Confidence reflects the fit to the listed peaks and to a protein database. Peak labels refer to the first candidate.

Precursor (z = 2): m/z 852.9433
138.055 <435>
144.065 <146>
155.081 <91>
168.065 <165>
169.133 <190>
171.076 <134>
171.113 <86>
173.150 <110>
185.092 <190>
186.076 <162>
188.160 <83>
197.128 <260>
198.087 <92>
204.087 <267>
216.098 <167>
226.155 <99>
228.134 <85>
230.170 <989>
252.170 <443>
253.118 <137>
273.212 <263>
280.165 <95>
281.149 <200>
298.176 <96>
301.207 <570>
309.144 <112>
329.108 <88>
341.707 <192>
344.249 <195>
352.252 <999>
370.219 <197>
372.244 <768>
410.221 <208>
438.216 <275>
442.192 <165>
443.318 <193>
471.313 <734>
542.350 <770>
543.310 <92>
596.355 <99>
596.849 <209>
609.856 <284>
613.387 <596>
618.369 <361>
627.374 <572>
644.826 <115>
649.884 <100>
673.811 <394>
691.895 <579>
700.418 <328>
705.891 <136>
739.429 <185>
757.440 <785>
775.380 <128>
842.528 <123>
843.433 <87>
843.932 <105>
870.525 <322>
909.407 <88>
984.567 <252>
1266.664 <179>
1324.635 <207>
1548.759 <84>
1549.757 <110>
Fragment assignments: 198.087 internal ASG-H2O | 216.098 internal ASG | 230.170 intact tag | 273.212 a1 | 301.207 b1 | 344.249 a2 | 372.244 b2 | 443.318 a3 | 471.313 b3 | 542.350 b4 | 613.387 b5 | 700.418 b6 | 739.429 b7-H2O | 757.440 b7 | 842.528 a8 | 843.932 precursor-H2O++ | 870.525 b8 | 984.567 b9
Likeliest peptide: [TMT6plex]-AAVAASGLNTMLEGNG
Match probability: 0.99
Formula: C68[13C]4H122N19[15N]O25S | Monoisotopic mass: 1703.8715 Da | Precursor mass error: +0.3 ppm | Source protein: Transforming growth factor-beta-induced protein ig-h3 (TGFBI, Q15582) | Protein's organism: Homo sapiens | Cleavage: one end was not made by the enzyme

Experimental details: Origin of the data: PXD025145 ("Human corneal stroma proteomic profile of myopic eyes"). The biological material was derived from Homo sapiens. Cross-sectional case-control study comparing the corneal stroma proteome of eyes with low versus high myopia, using lenticules removed during small incision lenticule extraction surgery. Nine eyes per group were pooled into three mixtures per group, labelled with TMT and analysed together in one multiplex split into fractions; key proteins were validated by PRM. Recorded for this sample: run type: fraction series; material: corneal stroma tissue (surgical lenticule); clinical group: myopia; tmt channels: low myopia (3 pools) and high myopia (3 pools); fraction: fraction 8. The protease here was trypsin. Acquisition details: instrument Q Exactive, fragmentation HCD.